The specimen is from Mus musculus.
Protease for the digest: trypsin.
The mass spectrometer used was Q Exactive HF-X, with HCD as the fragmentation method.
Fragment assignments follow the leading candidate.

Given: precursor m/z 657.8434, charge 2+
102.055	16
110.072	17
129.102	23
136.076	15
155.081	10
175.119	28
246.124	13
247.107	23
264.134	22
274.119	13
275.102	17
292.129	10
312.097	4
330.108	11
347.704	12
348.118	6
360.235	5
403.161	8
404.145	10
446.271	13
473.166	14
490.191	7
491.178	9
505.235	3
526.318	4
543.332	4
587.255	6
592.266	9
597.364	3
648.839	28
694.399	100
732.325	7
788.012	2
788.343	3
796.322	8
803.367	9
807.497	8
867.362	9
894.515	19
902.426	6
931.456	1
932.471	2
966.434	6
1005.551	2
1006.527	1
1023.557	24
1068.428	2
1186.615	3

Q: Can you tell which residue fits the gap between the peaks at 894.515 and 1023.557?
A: They sit 129.042 apart, and that matches glutamate (E) (residue mass 129.043).

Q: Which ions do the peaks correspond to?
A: [(102.06, "imm(E)"), (110.07, "imm(H)"), (136.08, "imm(Y)"), (175.12, "y1"), (264.13, "a2"), (274.12, "b2-H2O"), (275.10, "b2-NH3"), (292.13, "b2"), (347.70, "y6++"), (403.16, "b3-H2O"), (404.15, "b3-NH3"), (490.19, "b4-H2O"), (491.18, "b4-NH3"), (648.84, "p-H2O++"), (694.40, "y6"), (894.52, "y8"), (1005.55, "y9-H2O"), (1006.53, "y9-NH3"), (1023.56, "y9"), (1186.62, "y10")]

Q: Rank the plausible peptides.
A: {"QYESLPATHIR": "99%"}

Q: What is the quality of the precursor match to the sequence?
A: The theoretical value, m/z 657.8437, yields a relative error of -0.4 ppm.

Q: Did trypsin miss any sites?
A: The peptide contains none.